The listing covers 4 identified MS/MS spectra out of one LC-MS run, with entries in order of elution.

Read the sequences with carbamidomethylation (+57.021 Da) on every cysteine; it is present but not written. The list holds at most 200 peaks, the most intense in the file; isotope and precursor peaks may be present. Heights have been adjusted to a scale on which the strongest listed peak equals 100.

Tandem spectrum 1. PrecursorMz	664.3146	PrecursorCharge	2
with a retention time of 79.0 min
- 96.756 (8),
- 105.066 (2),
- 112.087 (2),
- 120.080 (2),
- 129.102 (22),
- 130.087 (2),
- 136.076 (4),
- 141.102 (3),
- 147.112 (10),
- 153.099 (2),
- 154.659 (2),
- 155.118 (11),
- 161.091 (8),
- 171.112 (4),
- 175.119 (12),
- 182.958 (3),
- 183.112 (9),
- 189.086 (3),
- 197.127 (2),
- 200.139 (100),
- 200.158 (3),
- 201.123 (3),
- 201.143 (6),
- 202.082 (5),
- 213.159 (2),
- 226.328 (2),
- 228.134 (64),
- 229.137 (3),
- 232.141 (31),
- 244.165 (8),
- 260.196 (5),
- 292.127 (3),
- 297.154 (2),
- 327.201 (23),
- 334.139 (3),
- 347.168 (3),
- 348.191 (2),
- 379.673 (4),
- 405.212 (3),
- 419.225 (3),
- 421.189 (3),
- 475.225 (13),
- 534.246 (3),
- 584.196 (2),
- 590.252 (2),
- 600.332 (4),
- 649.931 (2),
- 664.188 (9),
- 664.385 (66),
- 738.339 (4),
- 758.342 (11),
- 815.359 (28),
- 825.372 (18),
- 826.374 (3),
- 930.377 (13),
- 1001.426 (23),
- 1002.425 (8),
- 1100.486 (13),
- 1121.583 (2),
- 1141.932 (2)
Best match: NIVADGPADQN[+0.9840]GR
Reliability: near certain, 99%
Elemental formula: C53H86N18O22; Calculated mass: 1326.6164 Da; Intensity explained: 59%; Bond coverage: 10 of 12; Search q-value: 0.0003; Protein match: Uncharacterized protein (TRIADDRAFT_24598, B3RUE9); Residues: 385-397; Observed mass: 1326.615 Da
Annotation: y1 +R (175.119); y2 +G (232.141); y3 +N[+0.9840] (347.168); y4 +Q (475.225); y5 +D (590.252); y7 +PA (758.342); y7^2 (379.673); y8 +G (815.359); y9 +D (930.377); y10 +A (1001.426); y11 +V (1100.486); b2 +NI (228.134); b3 +V (327.201); a2 (200.139); VA internal (171.112); IV internal (213.159); Imm-R-NH3 (112.087); a2 M+1 (201.143); b2 M+1 (229.137); y10 M+1 (1002.425)

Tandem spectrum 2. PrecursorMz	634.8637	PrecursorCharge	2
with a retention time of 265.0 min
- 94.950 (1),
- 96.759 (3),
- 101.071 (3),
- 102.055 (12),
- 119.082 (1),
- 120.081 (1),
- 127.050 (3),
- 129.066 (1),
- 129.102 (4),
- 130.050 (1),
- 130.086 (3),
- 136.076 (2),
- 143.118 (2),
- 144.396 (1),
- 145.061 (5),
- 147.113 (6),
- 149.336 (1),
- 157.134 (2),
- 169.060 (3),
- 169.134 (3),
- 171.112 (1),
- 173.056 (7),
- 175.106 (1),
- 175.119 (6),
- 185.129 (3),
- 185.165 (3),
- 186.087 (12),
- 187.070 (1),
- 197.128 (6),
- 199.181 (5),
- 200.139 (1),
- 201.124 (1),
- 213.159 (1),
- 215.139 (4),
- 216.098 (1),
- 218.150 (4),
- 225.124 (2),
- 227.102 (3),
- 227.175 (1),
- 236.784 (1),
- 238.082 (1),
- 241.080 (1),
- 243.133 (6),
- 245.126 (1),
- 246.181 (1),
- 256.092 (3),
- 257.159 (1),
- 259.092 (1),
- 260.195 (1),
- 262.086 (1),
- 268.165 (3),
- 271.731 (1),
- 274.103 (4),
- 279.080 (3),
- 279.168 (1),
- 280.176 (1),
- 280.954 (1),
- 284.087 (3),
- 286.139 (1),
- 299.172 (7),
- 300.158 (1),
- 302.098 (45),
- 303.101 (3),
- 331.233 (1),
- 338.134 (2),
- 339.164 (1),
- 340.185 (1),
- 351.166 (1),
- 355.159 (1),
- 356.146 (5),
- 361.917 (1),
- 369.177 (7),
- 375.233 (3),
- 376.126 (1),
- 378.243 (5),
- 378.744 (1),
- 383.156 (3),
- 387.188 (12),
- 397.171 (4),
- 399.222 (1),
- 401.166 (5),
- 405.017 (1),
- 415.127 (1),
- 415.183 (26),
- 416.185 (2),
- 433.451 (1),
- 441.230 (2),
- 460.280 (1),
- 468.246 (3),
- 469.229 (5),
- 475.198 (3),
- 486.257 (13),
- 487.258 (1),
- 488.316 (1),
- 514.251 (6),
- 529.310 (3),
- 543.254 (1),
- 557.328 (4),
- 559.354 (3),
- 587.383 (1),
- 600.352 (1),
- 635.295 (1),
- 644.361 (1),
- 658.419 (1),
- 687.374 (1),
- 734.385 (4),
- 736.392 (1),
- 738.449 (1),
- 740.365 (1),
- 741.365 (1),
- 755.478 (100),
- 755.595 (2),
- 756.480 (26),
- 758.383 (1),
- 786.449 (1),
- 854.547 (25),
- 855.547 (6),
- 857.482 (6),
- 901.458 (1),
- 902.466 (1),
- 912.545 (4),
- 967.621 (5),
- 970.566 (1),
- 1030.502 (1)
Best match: N[+0.9840]GEIVPVAITVR
Reliability: near certain, 99%
Elemental formula: C56H97N15O18; Calculated mass: 1267.7136 Da; Intensity explained: 70%; Bond coverage: 9 of 11; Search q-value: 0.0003; Protein match: UMP-CMP kinase (TRIADDRAFT_24660, B3RTI6); Residues: 59-70; Observed mass: 1267.713 Da
Annotation: y1 +R (175.119); y3 +TV (375.233); y4 +I (488.316); y5 +A (559.354); y6 +V (658.419); y7 +P (755.478); y7^2 (378.243); y8 +V (854.547); y9 +I (967.621); b2 +N[+0.9840]G (173.056); b3 +E (302.098); b4 +I (415.183); b5 +V (514.251); y2-NH3 (257.159); y7-NH3 (738.449); b3-H2O (284.087); b4-H2O (397.171); a2 (145.061); a3 (274.103); a4 (387.188); a5 (486.257); VA-CO internal (143.118); AI-CO internal (157.134); GE-H2O internal (169.060); VP-CO internal (169.134); VA internal (171.112); AI internal (185.129); IV-CO internal (185.165); GE internal (187.070); VP internal (197.128); TV internal (201.124); IV internal (213.159); IT internal (215.139); EI-H2O internal (225.124); EI internal (243.133); PVA internal (268.165); GEI internal (300.158); GEIV internal (399.222); Imm-E (102.055); b3 M+1 (303.101); y7^2 M+1 (378.744); b4 M+1 (416.185); a5 M+1 (487.258); y7 M+1 (756.480); y8 M+1 (855.547)

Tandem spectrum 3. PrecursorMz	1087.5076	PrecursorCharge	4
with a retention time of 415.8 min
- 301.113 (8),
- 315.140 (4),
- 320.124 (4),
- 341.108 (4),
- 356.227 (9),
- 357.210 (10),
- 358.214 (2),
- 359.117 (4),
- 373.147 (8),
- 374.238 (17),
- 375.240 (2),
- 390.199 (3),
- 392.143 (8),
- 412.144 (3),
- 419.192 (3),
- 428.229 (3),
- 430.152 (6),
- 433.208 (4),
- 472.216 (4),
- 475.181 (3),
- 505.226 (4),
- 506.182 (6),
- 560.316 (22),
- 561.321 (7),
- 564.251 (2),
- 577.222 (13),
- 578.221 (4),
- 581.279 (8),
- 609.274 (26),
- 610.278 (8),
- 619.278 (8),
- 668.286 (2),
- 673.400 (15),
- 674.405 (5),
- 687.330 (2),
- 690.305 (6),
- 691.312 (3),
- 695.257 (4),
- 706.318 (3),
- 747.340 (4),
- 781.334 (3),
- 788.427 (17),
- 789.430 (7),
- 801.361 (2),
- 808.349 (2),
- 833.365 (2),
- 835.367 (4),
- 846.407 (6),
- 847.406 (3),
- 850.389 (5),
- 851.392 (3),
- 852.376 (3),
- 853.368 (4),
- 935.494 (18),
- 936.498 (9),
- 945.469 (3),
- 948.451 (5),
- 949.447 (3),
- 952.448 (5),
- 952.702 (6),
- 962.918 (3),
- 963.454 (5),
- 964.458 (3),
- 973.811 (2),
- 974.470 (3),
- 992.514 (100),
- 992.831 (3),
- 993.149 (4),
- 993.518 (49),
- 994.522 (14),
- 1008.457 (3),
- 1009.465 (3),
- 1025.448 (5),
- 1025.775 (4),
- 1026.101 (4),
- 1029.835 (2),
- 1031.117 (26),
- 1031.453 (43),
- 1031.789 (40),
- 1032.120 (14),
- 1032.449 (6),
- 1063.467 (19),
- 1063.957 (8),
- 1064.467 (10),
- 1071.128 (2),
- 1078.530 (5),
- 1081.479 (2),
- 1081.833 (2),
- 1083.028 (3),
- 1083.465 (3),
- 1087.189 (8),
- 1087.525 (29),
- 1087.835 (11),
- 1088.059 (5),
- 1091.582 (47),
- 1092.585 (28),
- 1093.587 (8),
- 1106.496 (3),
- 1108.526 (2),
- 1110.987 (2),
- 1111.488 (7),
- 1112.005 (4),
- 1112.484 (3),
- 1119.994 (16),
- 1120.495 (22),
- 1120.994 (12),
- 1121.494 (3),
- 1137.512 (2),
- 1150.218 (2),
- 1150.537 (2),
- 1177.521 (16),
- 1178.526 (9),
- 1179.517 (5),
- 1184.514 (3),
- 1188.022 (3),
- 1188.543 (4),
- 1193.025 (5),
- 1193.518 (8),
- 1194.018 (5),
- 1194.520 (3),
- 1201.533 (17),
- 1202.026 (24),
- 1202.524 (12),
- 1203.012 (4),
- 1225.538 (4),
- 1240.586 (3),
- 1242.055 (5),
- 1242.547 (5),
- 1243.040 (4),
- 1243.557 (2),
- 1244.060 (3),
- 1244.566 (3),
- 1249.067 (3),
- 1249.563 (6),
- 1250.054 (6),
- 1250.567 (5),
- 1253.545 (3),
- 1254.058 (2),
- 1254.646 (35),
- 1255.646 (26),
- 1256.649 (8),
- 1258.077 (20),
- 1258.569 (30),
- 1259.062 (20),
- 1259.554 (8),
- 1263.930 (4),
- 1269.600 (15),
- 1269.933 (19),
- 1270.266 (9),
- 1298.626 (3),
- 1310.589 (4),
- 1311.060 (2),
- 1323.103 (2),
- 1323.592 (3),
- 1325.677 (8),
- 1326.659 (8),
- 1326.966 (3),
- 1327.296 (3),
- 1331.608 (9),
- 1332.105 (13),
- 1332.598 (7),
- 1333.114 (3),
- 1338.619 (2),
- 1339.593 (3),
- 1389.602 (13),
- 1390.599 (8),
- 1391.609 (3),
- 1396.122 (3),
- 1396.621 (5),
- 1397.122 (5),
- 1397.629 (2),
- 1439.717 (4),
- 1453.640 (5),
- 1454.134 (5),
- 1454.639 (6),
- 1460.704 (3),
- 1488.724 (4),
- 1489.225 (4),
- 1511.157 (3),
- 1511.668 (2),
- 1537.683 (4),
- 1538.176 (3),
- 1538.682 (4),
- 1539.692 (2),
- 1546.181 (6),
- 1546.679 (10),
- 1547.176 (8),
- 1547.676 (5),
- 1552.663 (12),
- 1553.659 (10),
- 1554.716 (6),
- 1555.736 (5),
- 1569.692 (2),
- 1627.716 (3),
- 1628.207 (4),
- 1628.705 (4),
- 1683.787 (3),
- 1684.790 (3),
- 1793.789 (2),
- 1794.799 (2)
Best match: GEWVHPEIDNPDYKEDSNLYLFEDNAYVGFDLWQVK at M+2
Reliability: near certain, 99%
Elemental formula: C201H278N46O63; Calculated mass: 4343.9964 Da; Intensity explained: 72%; Bond coverage: 26 of 35; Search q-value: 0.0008; Protein match: Calreticulin (TRIADDRAFT_63359, B3S3X6); Residues: 287-322; Observed mass: 4346.001 Da (M+2 peak)
Annotation: y3 +QVK (374.238); y4 +W (560.316); y5 +L (673.400); y6 +D (788.427); y7 +F (935.494); y8 +G (992.514); y9 +V (1091.582); y10 +Y (1254.646); y11 +A (1325.677); y12 +N (1439.717); y14 +ED (1683.787); b3 +GEW (373.147); b4 +V (472.216); b5 +H (609.274); b6 +P (706.318); b7 +E (835.367); b8 +I (948.451); b9 +D (1063.467); b10 +N (1177.521); b12 +PD (1389.602); b13 +Y (1552.663); b16^2 +KED (962.918); b19^2 +SNL (1119.994); b20^2 +Y (1201.533); b20^3 (801.361); b21^2 +L (1258.077); b22^2 +F (1331.608); b23^2 +E (1396.122); b24^2 +D (1453.640); b26^2 +NA (1546.181); b26^3 (1031.117); b27^2 +Y (1627.716); b29^3 +VG (1137.512); y3-H2O (356.227); y3-NH3 (357.210); b19-H2O^2 (1110.987); b19-NH3^2 (1111.488); b20-NH3^2 (1193.025); b21-H2O^2 (1249.067); b21-NH3^2 (1249.563); b22-NH3^2 (1323.103); a5 (581.279); DNA internal (301.113); GFD internal (320.124); EDN-H2O internal (341.108); EDN internal (359.117); LFE internal (390.199); FED internal (392.143); VGFD internal (419.192); LWQ internal (428.229); EDNA internal (430.152); GFDL internal (433.208); LFED internal (505.226); FEDN internal (506.182); y3-NH3 M+1 (358.214); y3 M+1 (375.240); y4 M+1 (561.321); b5 M+1 (610.278); y5 M+1 (674.405); y6 M+1 (789.430); y7 M+1 (936.498); b8 M+1 (949.447); y8 M+1 (993.518); y8 M+2 (994.522); b26^3 M+1 (1031.453); b26^3 M+2 (1031.789); b26^3 M+3 (1032.120); b9 M+1 (1064.467); y9 M+1 (1092.585); y9 M+2 (1093.587); b19^2 M+1 (1120.495); b19^2 M+2 (1120.994); b19^2 M+3 (1121.494); b10 M+1 (1178.526); b20-NH3^2 M+1 (1193.518); b20-NH3^2 M+2 (1194.018); b20-NH3^2 M+3 (1194.520); b20^2 M+1 (1202.026); b20^2 M+2 (1202.524); y10 M+1 (1255.646); y10 M+2 (1256.649); b21^2 M+1 (1258.569); b21^2 M+2 (1259.062); b21^2 M+3 (1259.554); b22^2 M+1 (1332.105); b22^2 M+2 (1332.598); b12 M+1 (1390.599); b12 M+2 (1391.609); b23^2 M+1 (1396.621); b23^2 M+2 (1397.122); b23^2 M+3 (1397.629); b24^2 M+1 (1454.134); b24^2 M+2 (1454.639); b26^2 M+1 (1546.679); b26^2 M+2 (1547.176); b26^2 M+3 (1547.676); b13 M+1 (1553.659); b27^2 M+1 (1628.207); b27^2 M+2 (1628.705); y14 M+1 (1684.790)

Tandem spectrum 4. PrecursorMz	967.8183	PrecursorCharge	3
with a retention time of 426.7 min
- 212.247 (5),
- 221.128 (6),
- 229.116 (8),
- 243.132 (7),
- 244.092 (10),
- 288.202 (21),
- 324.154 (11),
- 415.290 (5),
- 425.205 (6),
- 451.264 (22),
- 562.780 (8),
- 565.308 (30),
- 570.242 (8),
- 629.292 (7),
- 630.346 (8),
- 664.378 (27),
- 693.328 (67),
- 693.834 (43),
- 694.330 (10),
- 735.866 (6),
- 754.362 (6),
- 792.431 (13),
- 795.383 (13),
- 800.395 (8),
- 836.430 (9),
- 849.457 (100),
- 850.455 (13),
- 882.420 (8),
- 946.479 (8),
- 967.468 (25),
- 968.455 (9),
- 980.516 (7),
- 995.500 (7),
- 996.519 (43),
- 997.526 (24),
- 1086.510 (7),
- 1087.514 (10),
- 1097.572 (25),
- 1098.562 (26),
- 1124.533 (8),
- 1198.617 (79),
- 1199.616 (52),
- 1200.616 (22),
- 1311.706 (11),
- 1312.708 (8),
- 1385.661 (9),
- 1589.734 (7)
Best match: GFPPETSLEQIENFITTFGQVNYIR at M+1
Reliability: very likely, 95%
Elemental formula: C133H198N32O41; Calculated mass: 2899.4392 Da; Intensity explained: 64%; Bond coverage: 12 of 24; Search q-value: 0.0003; Protein match: Lupus La protein (TRIADDRAFT_54211, B3RRE9); Residues: 76-100; Observed mass: 2900.433 Da (M+1 peak)
Annotation: y2 +IR (288.202); y3 +Y (451.264); y4 +N (565.308); y5 +V (664.378); y6 +Q (792.431); y7 +G (849.457); y8 +F (996.519); y9 +T (1097.572); y10 +T (1198.617); y11 +I (1311.706); b6 (629.292); b10 (1086.510); b14 (1589.734); LE internal (243.132); EN internal (244.092); PPE internal (324.154); PPET internal (425.205); y7 M+1 (850.455); y8 M+1 (997.526); b10 M+1 (1087.514); y10 M+1 (1199.616); y10 M+2 (1200.616); y11 M+1 (1312.708)

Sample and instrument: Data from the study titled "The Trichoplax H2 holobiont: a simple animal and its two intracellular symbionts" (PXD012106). Sample organism: Trichoplax sp. H2. Recorded for this sample: material: whole animals. Enzyme used for proteolysis: trypsin. The instrument in this experiment was Q Exactive; ions were fragmented by HCD.